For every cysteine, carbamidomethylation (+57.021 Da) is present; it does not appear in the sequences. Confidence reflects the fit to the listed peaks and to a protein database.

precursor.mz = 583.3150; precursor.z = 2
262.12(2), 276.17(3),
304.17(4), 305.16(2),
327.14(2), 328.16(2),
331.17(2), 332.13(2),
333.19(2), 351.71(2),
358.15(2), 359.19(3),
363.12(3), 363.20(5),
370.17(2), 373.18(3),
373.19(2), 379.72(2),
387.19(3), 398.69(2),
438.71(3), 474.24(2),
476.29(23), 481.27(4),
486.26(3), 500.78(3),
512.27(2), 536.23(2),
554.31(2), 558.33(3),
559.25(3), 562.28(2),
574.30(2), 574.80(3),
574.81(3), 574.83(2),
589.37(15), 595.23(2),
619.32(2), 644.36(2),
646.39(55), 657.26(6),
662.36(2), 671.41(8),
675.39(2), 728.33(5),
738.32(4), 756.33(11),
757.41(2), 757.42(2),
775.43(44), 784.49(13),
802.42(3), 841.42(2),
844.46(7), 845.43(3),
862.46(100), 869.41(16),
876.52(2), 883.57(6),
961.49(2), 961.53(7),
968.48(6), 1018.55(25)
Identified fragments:
- y2+, 276.17
- y3+, 363.20
- y4+, 476.29
- y5+, 589.37
- y6+, 646.39
- y7+, 775.43
- y8+, 862.46
- y9+, 961.53
- y9++, 481.27
- y10+, 1018.55
- b3+, 304.17
- y7-H2O+, 757.42
- y8-H2O+, 844.46
- y8-NH3+, 845.43
- y10-H2O++, 500.78
- b4-H2O+, 373.19
- b6-H2O+, 559.25
- precursor-NH3++, 574.80
- internal SEGL, 387.19
Assignment: FGVSEGLLSSR[Methyl] (0.85)
Modified residues: methylation on R11
Molecular formula: C51H84N14O17
Theoretical neutral mass: 1164.6139 Da
Mass error: +1.3 ppm
Explained intensity: 67%

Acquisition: The biological source of the sample is Adineta vaga. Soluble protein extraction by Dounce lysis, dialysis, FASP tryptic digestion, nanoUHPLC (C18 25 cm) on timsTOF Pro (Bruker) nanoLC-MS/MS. Sample conditions: material: whole animal soluble protein extract. Digest: trypsin. Which instrument? timsTOF Pro.